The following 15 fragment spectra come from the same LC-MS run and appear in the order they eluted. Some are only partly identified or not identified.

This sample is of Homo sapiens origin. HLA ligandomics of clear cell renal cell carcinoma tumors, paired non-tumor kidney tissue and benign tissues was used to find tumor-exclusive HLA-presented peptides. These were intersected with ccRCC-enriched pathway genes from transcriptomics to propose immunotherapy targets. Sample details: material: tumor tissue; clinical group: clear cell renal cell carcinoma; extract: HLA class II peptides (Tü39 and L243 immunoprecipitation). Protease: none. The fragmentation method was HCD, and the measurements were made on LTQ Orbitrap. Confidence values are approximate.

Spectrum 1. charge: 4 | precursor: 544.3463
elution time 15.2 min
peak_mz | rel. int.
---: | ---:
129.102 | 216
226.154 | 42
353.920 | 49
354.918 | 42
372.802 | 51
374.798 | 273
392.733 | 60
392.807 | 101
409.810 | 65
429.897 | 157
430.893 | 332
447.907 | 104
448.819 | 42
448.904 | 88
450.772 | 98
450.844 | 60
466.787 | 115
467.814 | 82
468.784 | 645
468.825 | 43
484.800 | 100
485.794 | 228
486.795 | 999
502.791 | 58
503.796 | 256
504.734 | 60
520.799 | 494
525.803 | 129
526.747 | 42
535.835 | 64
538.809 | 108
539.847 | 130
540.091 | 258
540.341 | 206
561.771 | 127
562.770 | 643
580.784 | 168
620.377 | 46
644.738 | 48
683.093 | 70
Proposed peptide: VVRKPLNKEGKKPRTKAPK (0.60)
Neutral mass: 2173.356 Da
Fragment matches:
y(1)-H2O 129.10
y(2)-H2O 226.15
prec-H2O 4+ 539.85
prec-NH3 4+ 540.09
prec-NH3 4+ isotope 540.34
y(11) 2+ 620.38

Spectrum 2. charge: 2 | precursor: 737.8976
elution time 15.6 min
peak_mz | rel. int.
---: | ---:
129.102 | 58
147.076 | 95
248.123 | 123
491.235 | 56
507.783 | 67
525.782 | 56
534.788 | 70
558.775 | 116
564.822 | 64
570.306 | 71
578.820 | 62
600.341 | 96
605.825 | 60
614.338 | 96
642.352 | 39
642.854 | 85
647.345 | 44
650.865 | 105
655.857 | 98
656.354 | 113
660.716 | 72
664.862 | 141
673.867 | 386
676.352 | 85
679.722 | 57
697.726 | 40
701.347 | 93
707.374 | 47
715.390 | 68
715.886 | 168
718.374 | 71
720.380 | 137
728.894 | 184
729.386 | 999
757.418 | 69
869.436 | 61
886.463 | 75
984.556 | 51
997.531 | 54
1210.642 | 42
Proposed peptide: GGGYRARPAKAAATQ (0.99)
Molecular formula: C62H103N23O19
Bond coverage: 7 of 14
From protein: Fibrinogen beta chain (FGB, P02675)
Location: 68-82
Neutral mass: 1473.781 Da
Fragment matches:
y(1) 147.08
y(2) 248.12
b(5) 491.24
b(10) 2+ 507.78
b(11)-NH3 2+ 534.79
b(12)-NH3 2+ 570.31
b(12) 2+ 578.82
b(13)-NH3 2+ 605.83
b(13) 2+ 614.34
y(7)-H2O 642.35
b(14)-H2O 2+ 655.86
b(14)-NH3 2+ 656.35
b(14) 2+ 664.86
b(7)-NH3 701.35
b(7) 718.37
prec-H2O 2+ 728.89
prec-NH3 2+ 729.39
y(8) 757.42
b(9)-NH3 869.44
b(9) 886.46
y(10) 984.56
b(10)-NH3 997.53
b(13)-NH3 1210.64

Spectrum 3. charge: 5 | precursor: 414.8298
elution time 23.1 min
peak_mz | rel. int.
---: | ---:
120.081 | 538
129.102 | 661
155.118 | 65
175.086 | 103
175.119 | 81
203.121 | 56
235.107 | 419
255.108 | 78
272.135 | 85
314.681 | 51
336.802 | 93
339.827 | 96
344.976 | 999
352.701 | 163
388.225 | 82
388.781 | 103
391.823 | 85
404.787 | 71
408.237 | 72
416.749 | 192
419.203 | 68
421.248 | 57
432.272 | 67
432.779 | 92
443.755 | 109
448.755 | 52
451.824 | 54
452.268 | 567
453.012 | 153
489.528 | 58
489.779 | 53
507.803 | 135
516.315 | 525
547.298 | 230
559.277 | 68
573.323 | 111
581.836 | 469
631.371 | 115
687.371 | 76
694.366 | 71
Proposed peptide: DFDRFKVMKAKKMRNR (0.90)
Molecular formula: C90H152N30O22S2
Bond coverage: 8 of 15
From protein: Large ribosomal subunit protein eL14 (RPL14, P50914)
Location: 106-121
Neutral mass: 2069.113 Da
Fragment matches:
imm(F) 120.08
y(1) 175.12
a(2) 235.11
y(2)-NH3 272.14
y(5) 2+ 352.70
y(9) 3+ 388.23
y(15) 5+ 391.82
y(6)-NH3 2+ 408.24
y(6) 2+ 416.75
FDR internal 419.20
y(10) 3+ 421.25
RFK internal 432.27
y(7)-NH3 2+ 443.76
y(7) 2+ 452.27
y(8)-NH3 2+ 507.80
y(8) 2+ 516.32
DRFK internal 547.30
y(4)-NH3 559.28
y(9)-NH3 2+ 573.32
y(9) 2+ 581.84
y(10) 2+ 631.37
y(5)-NH3 687.37

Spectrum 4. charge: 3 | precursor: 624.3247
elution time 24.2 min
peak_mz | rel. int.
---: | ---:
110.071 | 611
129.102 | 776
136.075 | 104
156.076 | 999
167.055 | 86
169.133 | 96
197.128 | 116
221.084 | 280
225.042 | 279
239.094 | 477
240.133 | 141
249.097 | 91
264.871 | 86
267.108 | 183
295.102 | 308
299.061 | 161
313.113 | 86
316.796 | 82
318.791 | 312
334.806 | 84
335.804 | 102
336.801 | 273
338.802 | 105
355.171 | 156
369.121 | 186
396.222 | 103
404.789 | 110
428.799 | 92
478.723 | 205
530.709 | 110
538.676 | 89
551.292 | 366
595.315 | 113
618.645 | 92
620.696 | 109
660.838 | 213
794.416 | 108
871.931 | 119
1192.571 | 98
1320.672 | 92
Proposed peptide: KEQTFREKAAMPVAQH (0.90)
Molecular formula: C81H131N25O24S
Bond coverage: 6 of 15
From protein: 2-hydroxyacyl-CoA lyase 2 (ILVBL, A1L0T0)
Location: 429-444
Neutral mass: 1869.952 Da
Fragment matches:
imm(H) 110.07
y(1) 156.08
b(2)-H2O 240.13
y(2)-NH3 267.11
y(3) 355.17
PVAQ internal 396.22
y(5) 551.29
b(10) 2+ 595.32
prec-NH3 3+ 618.65
b(11) 2+ 660.84
b(14) 2+ 794.42
y(15) 2+ 871.93
b(11) 1320.67

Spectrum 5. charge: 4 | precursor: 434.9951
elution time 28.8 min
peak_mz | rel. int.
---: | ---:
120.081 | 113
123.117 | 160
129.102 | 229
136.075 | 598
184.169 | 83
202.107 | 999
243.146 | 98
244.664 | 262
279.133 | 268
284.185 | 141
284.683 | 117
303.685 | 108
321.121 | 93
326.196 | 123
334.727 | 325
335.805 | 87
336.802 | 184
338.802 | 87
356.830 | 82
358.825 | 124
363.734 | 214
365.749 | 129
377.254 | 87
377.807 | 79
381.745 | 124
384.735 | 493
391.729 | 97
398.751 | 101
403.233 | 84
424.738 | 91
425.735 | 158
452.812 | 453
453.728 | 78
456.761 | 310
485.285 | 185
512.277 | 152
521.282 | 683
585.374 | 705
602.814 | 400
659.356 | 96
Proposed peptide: KKYLYEIARRHPY (0.99)
Molecular formula: C82H125N23O19
Bond coverage: 6 of 12
From protein: Albumin (ALB, P02768)
Location: 160-172
Neutral mass: 1735.951 Da
Fragment matches:
b(2) 2+ 129.10
imm(Y) 136.08
y(2) 279.13
b(3)-NH3 403.23
y(7) 2+ 456.76
y(8)-H2O 2+ 512.28
y(8) 2+ 521.28
y(9) 2+ 602.81
y(10) 2+ 659.36

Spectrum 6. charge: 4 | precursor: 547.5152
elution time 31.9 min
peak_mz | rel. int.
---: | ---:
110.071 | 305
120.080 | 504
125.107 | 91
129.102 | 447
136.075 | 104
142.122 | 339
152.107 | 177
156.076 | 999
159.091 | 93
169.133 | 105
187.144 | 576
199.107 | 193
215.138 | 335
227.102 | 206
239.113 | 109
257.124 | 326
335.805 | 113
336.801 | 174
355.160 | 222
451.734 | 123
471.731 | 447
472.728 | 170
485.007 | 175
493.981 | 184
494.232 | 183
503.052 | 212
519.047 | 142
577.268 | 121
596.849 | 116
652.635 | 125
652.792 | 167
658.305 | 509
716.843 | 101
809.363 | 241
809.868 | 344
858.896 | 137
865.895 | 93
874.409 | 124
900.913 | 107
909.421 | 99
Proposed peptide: LTPEQWKSHRSYSCQVTH (0.90)
Molecular formula: C95H143N29O29S
Bond coverage: 5 of 17
Neutral mass: 2186.032 Da
Fragment matches:
imm(H) 110.07
imm(Y) 136.08
y(1) 156.08
imm(W) 159.09
a(2) 187.14
TP internal 199.11
b(2) 215.14
PE internal 227.10
y(2)-H2O 239.11
y(2) 257.12
PEQ internal 355.16
y(16) 4+ 493.98
RSYS internal 494.23
y(11) 2+ 652.79
y(16) 3+ 658.31
y(12) 2+ 716.84

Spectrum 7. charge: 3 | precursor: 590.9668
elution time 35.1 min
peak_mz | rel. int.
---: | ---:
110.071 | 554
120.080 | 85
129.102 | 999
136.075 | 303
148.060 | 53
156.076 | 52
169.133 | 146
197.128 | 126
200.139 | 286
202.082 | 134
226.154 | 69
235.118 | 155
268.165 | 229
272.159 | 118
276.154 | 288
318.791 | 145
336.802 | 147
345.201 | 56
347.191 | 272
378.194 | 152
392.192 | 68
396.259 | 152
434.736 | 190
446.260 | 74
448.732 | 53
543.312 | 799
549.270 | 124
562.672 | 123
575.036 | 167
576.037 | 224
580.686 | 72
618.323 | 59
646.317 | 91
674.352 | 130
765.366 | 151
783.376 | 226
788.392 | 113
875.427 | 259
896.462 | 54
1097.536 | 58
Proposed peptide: HPKEYGALSNMPVAKE (0.99)
Molecular formula: C78H123N21O24S
Bond coverage: 10 of 15
From protein: Glutamyl aminopeptidase (ENPEP, Q07075)
Location: 249-264
Neutral mass: 1769.879 Da
Fragment matches:
imm(H) 110.07
imm(Y) 136.08
y(1) 148.06
PV-CO internal 169.13
PV internal 197.13
AK internal 200.14
SN internal 202.08
PK internal 226.15
b(2) 235.12
PVA internal 268.17
y(5) 2+ 272.16
y(2) 276.15
b(3)-H2O 345.20
y(3) 347.19
b(7) 2+ 392.19
PVAK internal 396.26
y(4) 446.26
b(8) 2+ 448.73
y(5) 543.31
b(10) 2+ 549.27
PKEYGA internal 646.32
y(6) 674.35
b(7)-H2O 765.37
b(7) 783.38
y(7) 788.39
y(8) 875.43
b(8) 896.46
b(10) 1097.54

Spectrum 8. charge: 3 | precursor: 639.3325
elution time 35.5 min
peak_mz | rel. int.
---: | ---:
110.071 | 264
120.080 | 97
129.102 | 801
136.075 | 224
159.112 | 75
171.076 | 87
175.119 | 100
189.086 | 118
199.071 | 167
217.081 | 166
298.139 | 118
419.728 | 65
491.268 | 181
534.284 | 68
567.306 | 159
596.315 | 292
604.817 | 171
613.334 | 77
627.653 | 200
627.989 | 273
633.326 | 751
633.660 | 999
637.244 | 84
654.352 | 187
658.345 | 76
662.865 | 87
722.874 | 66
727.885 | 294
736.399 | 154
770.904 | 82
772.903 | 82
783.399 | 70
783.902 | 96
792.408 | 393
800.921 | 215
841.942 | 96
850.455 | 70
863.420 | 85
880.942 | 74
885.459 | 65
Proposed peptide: ESVEFVCKRGYRLSSR (0.90)
Molecular formula: C82H134N26O25S
Bond coverage: 8 of 15
From protein: Complement factor H (CFH, P08603)
Location: 1195-1210
Neutral mass: 1914.976 Da
Fragment matches:
imm(F) 120.08
imm(Y) 136.08
y(1) 175.12
a(2) 189.09
b(2)-H2O 199.07
b(2) 217.08
b(3)-H2O 298.14
y(7) 2+ 419.73
y(13) 3+ 534.28
y(14) 3+ 567.31
y(15) 3+ 596.32
y(10)-NH3 2+ 604.82
y(10) 2+ 613.33
prec-H2O 3+ 633.33
prec-NH3 3+ 633.66
y(11)-NH3 2+ 654.35
y(11) 2+ 662.87
y(12)-NH3 2+ 727.89
y(12) 2+ 736.40
y(13)-NH3 2+ 792.41
y(13) 2+ 800.92
y(14)-NH3 2+ 841.94
y(14) 2+ 850.46
y(15)-NH3 2+ 885.46

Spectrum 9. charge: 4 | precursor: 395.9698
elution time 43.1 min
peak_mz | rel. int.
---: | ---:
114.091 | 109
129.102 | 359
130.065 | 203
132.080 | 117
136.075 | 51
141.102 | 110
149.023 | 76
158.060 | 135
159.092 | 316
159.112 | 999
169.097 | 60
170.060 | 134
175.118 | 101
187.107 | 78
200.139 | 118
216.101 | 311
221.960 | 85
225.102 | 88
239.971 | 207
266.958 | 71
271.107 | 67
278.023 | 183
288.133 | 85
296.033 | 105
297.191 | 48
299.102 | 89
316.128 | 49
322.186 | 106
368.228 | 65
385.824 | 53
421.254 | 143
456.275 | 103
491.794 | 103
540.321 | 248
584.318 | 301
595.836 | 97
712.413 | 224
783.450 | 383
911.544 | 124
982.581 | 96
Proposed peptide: SVWEPAKAKYVFR (0.99)
Molecular formula: C76H113N19O18
Bond coverage: 10 of 12
From protein: Complement C1s subcomponent (C1S, P09871)
Location: 302-314
Neutral mass: 1579.850 Da
Fragment matches:
imm(Y) 136.08
imm(W) 159.09
a(2) 159.11
b(2)-H2O 169.10
y(1) 175.12
b(2) 187.11
AK internal 200.14
WE-CO internal 288.13
PAK internal 297.19
WE internal 316.13
y(2) 322.19
PAKA internal 368.23
y(3) 421.25
y(7) 2+ 456.28
y(8) 2+ 491.79
y(9) 2+ 540.32
y(4) 584.32
y(10)-H2O 2+ 595.84
y(5) 712.41
y(6) 783.45
y(7) 911.54
y(8) 982.58

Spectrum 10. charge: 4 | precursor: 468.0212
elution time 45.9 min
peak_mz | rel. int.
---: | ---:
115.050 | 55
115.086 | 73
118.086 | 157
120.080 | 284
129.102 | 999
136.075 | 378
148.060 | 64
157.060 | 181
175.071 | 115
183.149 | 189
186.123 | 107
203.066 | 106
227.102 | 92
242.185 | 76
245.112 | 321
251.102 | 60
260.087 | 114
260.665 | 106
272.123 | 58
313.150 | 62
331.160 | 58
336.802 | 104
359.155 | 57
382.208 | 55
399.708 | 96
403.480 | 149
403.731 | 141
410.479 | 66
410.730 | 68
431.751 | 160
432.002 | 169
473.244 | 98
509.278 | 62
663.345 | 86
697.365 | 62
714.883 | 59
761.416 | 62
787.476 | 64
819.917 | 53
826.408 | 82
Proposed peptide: GKKAYDYFQAKKIPIV (0.90)
Molecular formula: C90H141N21O22
Bond coverage: 5 of 15
Neutral mass: 1868.056 Da
Fragment matches:
y(1) 118.09
imm(F) 120.08
imm(Y) 136.08
b(2) 186.12
b(6) 663.35
b(12) 2+ 714.88
b(7) 826.41

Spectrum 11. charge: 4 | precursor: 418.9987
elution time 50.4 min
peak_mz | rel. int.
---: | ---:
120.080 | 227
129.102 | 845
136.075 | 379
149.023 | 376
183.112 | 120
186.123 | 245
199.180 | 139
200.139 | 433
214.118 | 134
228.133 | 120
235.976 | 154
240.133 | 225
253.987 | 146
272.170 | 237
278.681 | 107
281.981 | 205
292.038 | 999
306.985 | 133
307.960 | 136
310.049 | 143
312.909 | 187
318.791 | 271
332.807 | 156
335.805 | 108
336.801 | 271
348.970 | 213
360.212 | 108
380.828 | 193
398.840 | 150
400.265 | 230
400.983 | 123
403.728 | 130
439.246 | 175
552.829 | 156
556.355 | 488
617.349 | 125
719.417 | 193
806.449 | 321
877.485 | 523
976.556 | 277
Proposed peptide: VNLIEKVASYGVKPR (0.99)
Molecular formula: C76H129N21O21
Bond coverage: 10 of 14
From protein: Complement factor B (CFB, P00751)
Location: 294-308
Neutral mass: 1671.966 Da
Fragment matches:
imm(Y) 136.08
y(5) 3+ 186.12
b(2) 214.12
y(2) 272.17
y(5) 2+ 278.68
y(6) 2+ 360.21
y(3) 400.27
y(7) 2+ 403.73
y(8) 2+ 439.25
y(10) 2+ 552.83
y(5) 556.36
y(11) 2+ 617.35
y(6) 719.42
y(7) 806.45
y(8) 877.49
y(9) 976.56

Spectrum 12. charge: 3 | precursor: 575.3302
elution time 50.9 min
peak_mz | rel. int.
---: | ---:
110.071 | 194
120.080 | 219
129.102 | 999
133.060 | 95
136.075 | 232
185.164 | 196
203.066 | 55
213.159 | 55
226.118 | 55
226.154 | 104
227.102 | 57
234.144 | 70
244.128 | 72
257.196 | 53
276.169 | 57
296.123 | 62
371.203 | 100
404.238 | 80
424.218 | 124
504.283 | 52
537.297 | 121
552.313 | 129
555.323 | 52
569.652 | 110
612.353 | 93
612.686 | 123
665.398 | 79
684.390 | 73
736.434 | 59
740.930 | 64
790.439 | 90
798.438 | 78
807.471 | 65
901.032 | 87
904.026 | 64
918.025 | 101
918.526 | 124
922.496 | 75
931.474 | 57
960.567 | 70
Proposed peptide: KDLFKAVDAALKKYN (0.99)
Molecular formula: C80H130N20O22
Bond coverage: 12 of 14
From protein: Kininogen-1 (KNG1, P01042)
Location: 31-45
Neutral mass: 1722.969 Da
Fragment matches:
imm(F) 120.08
y(1) 133.06
imm(Y) 136.08
b(2)-H2O 226.12
b(2)-NH3 227.10
b(2) 244.13
KK internal 257.20
FK internal 276.17
y(2) 296.12
y(7) 2+ 404.24
y(3) 424.22
b(4) 504.28
y(4) 552.31
prec-NH3 3+ 569.65
y(5) 665.40
y(12) 2+ 684.39
y(6) 736.43
y(13) 2+ 740.93
y(7)-NH3 790.44
y(14) 2+ 798.44
y(7) 807.47
y(8) 922.50

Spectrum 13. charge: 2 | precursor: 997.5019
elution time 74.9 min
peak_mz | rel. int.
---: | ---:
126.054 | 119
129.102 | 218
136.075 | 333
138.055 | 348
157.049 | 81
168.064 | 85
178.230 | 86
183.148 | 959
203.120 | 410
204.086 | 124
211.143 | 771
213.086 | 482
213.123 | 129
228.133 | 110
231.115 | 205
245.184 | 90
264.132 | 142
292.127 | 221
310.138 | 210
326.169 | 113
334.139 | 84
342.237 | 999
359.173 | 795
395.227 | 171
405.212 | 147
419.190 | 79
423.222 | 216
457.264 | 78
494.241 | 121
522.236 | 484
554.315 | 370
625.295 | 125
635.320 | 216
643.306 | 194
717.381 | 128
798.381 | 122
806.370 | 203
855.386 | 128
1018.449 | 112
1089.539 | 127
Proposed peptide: MVQYIYKYTSYPDPIL (0.99)
Molecular formula: C96H140N18O26S
Bond coverage: 11 of 15
From protein: Tumor necrosis factor ligand superfamily member 10 (TNFSF10, P50591)
Location: 206-221
Neutral mass: 1992.989 Da
Fragment matches:
imm(Y) 136.08
PI-CO internal 183.15
a(2) 203.12
PI internal 211.14
PD internal 213.09
VQ internal 228.13
b(2) 231.12
y(2) 245.18
QY-CO internal 264.13
QY internal 292.13
PDP internal 310.14
DPI internal 326.17
y(3) 342.24
b(3) 359.17
QYI internal 405.21
PDPI internal 423.22
y(4) 457.26
a(4) 494.24
b(4) 522.24
y(5) 554.32
b(5) 635.32
y(6) 717.38
b(6) 798.38
b(8) 1089.54

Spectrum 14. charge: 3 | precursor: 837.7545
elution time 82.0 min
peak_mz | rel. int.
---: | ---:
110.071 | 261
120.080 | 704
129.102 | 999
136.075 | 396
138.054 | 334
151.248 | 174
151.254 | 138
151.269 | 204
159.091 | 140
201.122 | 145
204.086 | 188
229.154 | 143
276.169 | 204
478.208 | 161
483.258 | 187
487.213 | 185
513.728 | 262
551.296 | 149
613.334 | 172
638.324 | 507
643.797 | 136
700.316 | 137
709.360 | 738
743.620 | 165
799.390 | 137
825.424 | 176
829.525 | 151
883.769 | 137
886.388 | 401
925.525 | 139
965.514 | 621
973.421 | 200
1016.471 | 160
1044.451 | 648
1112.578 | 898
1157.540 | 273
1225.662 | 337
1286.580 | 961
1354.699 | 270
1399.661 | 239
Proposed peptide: ERGDELADSALEIFKQASAFSRA (0.99)
Molecular formula: C108H171N31O38
Bond coverage: 11 of 22
From protein: Transforming growth factor-beta-induced protein ig-h3 (TGFBI, Q15582)
Location: 641-663
Neutral mass: 2510.242 Da
Fragment matches:
imm(F) 120.08
FK internal 276.17
b(9)-H2O 2+ 478.21
y(9) 2+ 483.26
b(9) 2+ 487.21
b(10)-H2O 2+ 513.73
y(5) 551.30
y(11) 2+ 613.33
y(6) 638.32
b(12) 2+ 643.80
b(6) 700.32
y(7) 709.36
b(8) 886.39
y(9) 965.51
b(9) 973.42
b(10) 1044.45
y(10) 1112.58
b(11) 1157.54
y(11) 1225.66
b(12) 1286.58
y(12) 1354.70
b(13) 1399.66

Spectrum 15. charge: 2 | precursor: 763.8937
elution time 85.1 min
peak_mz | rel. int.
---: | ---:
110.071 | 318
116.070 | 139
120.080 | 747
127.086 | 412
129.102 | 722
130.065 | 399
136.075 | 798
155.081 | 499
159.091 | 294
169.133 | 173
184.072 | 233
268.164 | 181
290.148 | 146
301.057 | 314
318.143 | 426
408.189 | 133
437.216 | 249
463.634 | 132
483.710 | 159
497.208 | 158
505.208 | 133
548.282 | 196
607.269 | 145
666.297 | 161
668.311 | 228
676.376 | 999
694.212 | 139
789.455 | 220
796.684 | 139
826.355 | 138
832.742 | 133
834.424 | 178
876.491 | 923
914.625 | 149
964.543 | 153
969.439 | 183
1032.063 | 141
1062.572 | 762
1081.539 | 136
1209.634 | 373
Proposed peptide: GPYFWSLPSRFLG (0.99)
Molecular formula: C76H103N17O17
Bond coverage: 6 of 12
From protein: Basement membrane-specific heparan sulfate proteoglycan core protein (HSPG2, P98160)
Location: 987-999
Neutral mass: 1525.773 Da
Fragment matches:
imm(F) 120.08
a(2) 127.09
imm(Y) 136.08
b(2) 155.08
imm(W) 159.09
a(3) 290.15
b(3) 318.14
PYF internal 408.19
y(6) 676.38
y(7) 789.46
y(8) 876.49
y(9) 1062.57
y(10) 1209.63